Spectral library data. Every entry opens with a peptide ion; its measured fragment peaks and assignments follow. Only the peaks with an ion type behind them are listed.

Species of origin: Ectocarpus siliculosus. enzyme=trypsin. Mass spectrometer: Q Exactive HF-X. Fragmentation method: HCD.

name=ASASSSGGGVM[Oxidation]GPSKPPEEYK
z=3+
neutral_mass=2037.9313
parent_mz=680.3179
• 762.366|100 [y6]
• 818.388|68 [y16++]
• 212.103|66 [b3-H2O]
• 774.871|65 [y15++]
• 159.077|64 [b2]
• 861.903|53 [y17++]
• 905.420|49 [y18++]
• 310.176|39 [y2]
• 1131.567|32 [y10]
• 746.363|26 [y14++]
• 639.799|24 [y11++]
• 141.066|24 [b2-H2O]
• 940.940|21 [y19++]
• 786.389|20 [y16-CH4SO++]
• 873.416|20 [y18-CH4SO++]
• 1074.546|20 [y9]
• 228.098|19 [internal SAS-H2O]
• 829.904|18 [y17-CH4SO++]
• 742.876|18 [y15-CH4SO++]
• 147.113|18 [y1]
• 665.311|16 [y5]
• 1278.602|15 [y11]
• 317.145|13 [b4]
• 299.136|13 [b4-H2O]
• 1057.511|12 [y9-NH3]
• 230.113|11 [b3]
• 246.109|11 [internal SAS]
• 717.849|10 [y13++]
• 745.340|9 [y6-NH3]
• 453.195|8 [internal PPEE]
• 313.186|8 [internal PSK]
• 890.453|8 [y7]
• 566.283|8 [y10++]
• 386.167|8 [b5-H2O]
• 147.076|7 [y2-NH3++]
ID confidence: very high, 99%